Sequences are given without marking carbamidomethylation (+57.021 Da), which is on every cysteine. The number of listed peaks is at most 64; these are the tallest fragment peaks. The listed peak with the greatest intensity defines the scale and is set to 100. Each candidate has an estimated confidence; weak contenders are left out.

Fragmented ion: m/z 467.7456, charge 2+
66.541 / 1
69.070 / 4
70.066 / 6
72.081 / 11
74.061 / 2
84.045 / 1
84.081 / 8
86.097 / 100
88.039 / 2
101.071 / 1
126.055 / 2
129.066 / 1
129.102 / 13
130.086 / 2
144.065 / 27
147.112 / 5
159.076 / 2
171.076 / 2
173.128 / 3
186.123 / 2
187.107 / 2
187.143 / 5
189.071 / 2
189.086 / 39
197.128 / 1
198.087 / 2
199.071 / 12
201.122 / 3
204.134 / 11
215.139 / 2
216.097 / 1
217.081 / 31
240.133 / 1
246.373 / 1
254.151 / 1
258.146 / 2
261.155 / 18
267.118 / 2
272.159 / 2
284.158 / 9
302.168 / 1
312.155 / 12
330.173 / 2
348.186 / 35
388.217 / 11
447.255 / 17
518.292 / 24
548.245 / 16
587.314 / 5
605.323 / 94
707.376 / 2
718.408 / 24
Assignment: DTISAVSGGK
Match confidence: 99%
Alternative assignments: nothing close
Precursor error: -0.1 ppm
Share of listed intensity explained: 84%
Backbone bonds with an ion: 8 of 9
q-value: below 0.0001
Fragment annotation:
66.541 / 1 "n/a"
69.070 / 4 "n/a"
70.066 / 6 "n/a"
72.081 / 11 "immonium V"
74.061 / 2 "immonium T"
84.045 / 1 "n/a"
84.081 / 8 "immonium K-NH3"
86.097 / 100 "immonium L/I"
88.039 / 2 "a1+"
101.071 / 1 "n/a"
126.055 / 2 "n/a"
129.066 / 1 "n/a"
129.102 / 13 "y1-H2O+"
130.086 / 2 "y1-NH3+"
144.065 / 27 "n/a"
147.112 / 5 "y1+"
159.076 / 2 "int. SA"
171.076 / 2 "n/a"
173.128 / 3 "int. IS-CO"
186.123 / 2 "y2-H2O+"
187.107 / 2 "y2-NH3+"
187.143 / 5 "int. TI-CO"
189.071 / 2 "n/a"
189.086 / 39 "a2+"
197.128 / 1 "int. TI-H2O"
198.087 / 2 "n/a"
199.071 / 12 "b2-H2O+"
201.122 / 3 "int. IS"
204.134 / 11 "y2+"
215.139 / 2 "int. TI"
216.097 / 1 "n/a"
217.081 / 31 "b2+"
240.133 / 1 "int. SAV-H2O"
246.373 / 1 "n/a"
254.151 / 1 "int. ISA-H2O"
258.146 / 2 "int. SAV"
261.155 / 18 "y3+"
267.118 / 2 "n/a"
272.159 / 2 "int. ISA"
284.158 / 9 "n/a"
302.168 / 1 "a3+"
312.155 / 12 "b3-H2O+"
330.173 / 2 "y4-H2O+"
348.186 / 35 "y4+"
388.217 / 11 "n/a"
447.255 / 17 "y5+"
518.292 / 24 "y6+"
548.245 / 16 "n/a"
587.314 / 5 "n/a"
605.323 / 94 "y7+"
707.376 / 2 "n/a"
718.408 / 24 "y8+"

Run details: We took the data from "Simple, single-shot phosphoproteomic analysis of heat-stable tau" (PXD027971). The study covers Macaca mulatta and Rattus norvegicus. Conditions of this sample: material: dorsolateral prefrontal cortex; time: 19.5 years of age; age group: aged, low tau phosphorylation; extract: heat-stable fraction, total lysate (unenriched). The proteins were cleaved with trypsin. Spectra from Q Exactive.